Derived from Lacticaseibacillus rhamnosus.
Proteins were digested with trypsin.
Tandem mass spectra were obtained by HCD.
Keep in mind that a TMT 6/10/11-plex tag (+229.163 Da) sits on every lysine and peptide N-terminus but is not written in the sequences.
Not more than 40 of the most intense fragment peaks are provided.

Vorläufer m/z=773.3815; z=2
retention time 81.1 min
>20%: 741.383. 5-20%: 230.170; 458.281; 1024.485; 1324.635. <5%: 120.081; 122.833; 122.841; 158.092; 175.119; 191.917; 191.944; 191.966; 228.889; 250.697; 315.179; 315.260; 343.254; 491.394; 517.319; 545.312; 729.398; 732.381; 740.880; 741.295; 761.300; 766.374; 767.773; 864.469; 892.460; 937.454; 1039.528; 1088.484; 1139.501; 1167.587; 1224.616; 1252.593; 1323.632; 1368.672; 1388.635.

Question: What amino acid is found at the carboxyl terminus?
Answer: That is arginine (R).

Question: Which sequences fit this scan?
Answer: LDSPSYFQGM[Oxidation]R (confident)

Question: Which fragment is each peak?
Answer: immonium F at 120.081 | y1-NH3 at 158.092 | y1 at 175.119 | tag ion at 230.170 | y3-CH4SO at 315.179 | a1 at 315.260 | b1 at 343.254 | b2 at 458.281 | a3 at 517.319 | b3 at 545.312 | b5 at 729.398 | precursor-CH4SO(2+) at 741.383 | a6 at 864.469 | b6 at 892.460 | y8-CH4SO at 937.454 | y9-CH4SO at 1024.485 | b7 at 1039.528 | y9 at 1088.484 | b8 at 1167.587 | b9 at 1224.616

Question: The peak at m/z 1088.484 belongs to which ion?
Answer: The ion observed at m/z 1088.484 is y9. It represents the last 9 residues (SPSYFQGMR), charge 1+.

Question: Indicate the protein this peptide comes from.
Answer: Pyruvate carboxylase (CYJ91_02640, A0AAP8J2V9), residues 994 to 1004 (not unique: other genes encoding it, 3).

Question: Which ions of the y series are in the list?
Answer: y1 and y9.

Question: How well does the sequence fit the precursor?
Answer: Using the theoretical m/z of 773.3821, one obtains an error of -0.8 ppm.